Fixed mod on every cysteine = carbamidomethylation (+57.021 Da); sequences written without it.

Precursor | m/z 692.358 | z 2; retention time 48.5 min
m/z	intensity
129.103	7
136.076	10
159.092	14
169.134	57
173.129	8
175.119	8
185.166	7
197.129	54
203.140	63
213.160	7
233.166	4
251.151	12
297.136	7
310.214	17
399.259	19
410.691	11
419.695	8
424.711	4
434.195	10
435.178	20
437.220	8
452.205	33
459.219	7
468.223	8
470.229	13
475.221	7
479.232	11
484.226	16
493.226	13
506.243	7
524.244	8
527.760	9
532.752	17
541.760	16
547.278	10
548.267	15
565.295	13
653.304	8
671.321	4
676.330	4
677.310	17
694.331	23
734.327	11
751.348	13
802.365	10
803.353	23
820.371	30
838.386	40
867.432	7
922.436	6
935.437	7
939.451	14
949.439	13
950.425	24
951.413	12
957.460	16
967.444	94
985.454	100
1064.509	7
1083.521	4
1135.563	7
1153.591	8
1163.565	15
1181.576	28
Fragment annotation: 203.140 y_2+ | 399.259 y_4+ | 452.205 b_3+ | 565.295 b_4+ | 694.331 b_5+ | 751.348 b_6+ | 838.386 b_7+ | 419.695 b_7++ | 985.454 b_8+ | 493.226 b_8++ | 541.760 b_9++ | 1181.576 b_10+ | 297.136 b_2-H2O+ | 434.195 b_3-H2O+ | 435.178 b_3-NH3+ | 547.278 b_4-H2O+ | 548.267 b_4-NH3+ | 676.330 b_5-H2O+ | 677.310 b_5-NH3+ | 734.327 b_6-NH3+ | 820.371 b_7-H2O+ | 410.691 b_7-H2O++ | 967.444 b_8-H2O+ | 484.226 b_8-H2O++ | 1064.509 b_9-H2O+ | 532.752 b_9-H2O++ | 1163.565 b_10-H2O+ | 957.460 a_8+ | 169.134 internal PV-CO | 185.166 internal VL-CO | 197.129 internal PV | 213.160 internal VL | 251.151 internal HL | 310.214 internal PVL | 159.092 immonium W
Suggested sequence: QWHLEGSFPVLA
Chance of being right: 99%
Formula: C66H94N16O17; Protein: Beta-crystallin B1 (CRYBB1, P53674); Location: 236-247; Protein's organism: Homo sapiens; Residues the ladder does not order: Q1-H3, L11-A12

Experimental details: Species: Homo sapiens. Digestion was done with trypsin. Acquisition: HCD on Q Exactive.